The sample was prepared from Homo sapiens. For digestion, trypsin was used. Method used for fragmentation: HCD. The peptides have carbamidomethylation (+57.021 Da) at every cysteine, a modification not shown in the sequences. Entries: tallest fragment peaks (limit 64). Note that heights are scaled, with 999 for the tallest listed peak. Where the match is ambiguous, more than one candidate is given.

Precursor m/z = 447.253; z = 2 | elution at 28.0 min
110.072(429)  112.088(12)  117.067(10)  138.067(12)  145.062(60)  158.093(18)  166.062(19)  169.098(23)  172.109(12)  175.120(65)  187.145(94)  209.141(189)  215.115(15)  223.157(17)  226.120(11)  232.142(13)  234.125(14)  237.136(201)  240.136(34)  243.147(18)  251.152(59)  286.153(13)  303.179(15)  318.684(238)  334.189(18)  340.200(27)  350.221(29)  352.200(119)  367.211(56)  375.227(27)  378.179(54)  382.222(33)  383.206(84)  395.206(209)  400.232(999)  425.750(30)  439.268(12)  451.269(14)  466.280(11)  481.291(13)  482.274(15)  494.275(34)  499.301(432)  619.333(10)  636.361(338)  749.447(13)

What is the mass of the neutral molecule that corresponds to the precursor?
M = (m/z − 1.00728) × 2 = 892.491 Da.

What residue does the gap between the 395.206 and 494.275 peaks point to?
Peak-to-peak difference 99.069; matches valine (V), residue mass 99.068.

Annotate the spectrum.
175.120 y1 +R; 232.142 y2 +G; 303.179 y3 +A; 400.232 y4 +P; 499.301 y5 +V; 636.361 y6 +H; 318.684 y6^2; 749.447 y7 +I; 375.227 y7^2; 145.062 b1 +[Carbamyl]-T; 395.206 b3 +IH; 494.275 b4 +V; 158.093 y1-NH3; 215.115 y2-NH3; 286.153 y3-NH3; 382.222 y4-H2O; 383.206 y4-NH3; 482.274 y5-NH3; 619.333 y6-NH3; 240.136 b2-H2O; 117.067 a1; 367.211 a3; 466.280 a4; 169.098 internal PA; 209.141 internal HV-CO; 223.157 internal IH-CO; 226.120 internal PAG; 237.136 internal HV; 251.152 internal IH; 334.189 internal HVP; 350.221 internal IHV; 110.072 immonium H; 112.088 immonium R-NH3

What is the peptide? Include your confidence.
[Carbamyl]-TIHVPAGR
Chance of being right: 99%

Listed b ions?
b1, b3 and b4.

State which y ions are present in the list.
y1, y2, y3, y4, y5, y6 and y7.